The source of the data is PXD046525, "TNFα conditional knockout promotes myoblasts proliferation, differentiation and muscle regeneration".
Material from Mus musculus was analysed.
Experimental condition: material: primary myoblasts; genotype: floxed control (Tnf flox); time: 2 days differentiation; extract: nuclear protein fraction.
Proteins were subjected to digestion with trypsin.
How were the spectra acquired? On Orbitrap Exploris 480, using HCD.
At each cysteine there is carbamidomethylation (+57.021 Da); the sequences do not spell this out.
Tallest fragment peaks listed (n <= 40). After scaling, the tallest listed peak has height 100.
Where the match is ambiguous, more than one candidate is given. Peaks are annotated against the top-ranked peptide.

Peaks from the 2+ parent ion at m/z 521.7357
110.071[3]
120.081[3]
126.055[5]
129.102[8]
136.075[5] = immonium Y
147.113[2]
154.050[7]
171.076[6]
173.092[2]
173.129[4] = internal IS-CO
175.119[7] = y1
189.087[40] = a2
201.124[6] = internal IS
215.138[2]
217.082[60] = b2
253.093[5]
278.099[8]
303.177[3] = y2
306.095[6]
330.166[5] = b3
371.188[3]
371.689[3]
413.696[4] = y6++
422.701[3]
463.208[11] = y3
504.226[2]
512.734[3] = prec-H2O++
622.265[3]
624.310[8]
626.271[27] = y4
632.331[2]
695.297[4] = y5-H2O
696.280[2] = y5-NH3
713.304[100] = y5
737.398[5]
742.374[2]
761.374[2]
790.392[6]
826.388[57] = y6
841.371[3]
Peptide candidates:
1. SEISYCQR: firm
Modifications: only the fixed ones | Mass error: +1.8 ppm | Intensity explained: 77% | Bonds covered: 6 of 7 | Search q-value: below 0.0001 | Protein's organism: Mus musculus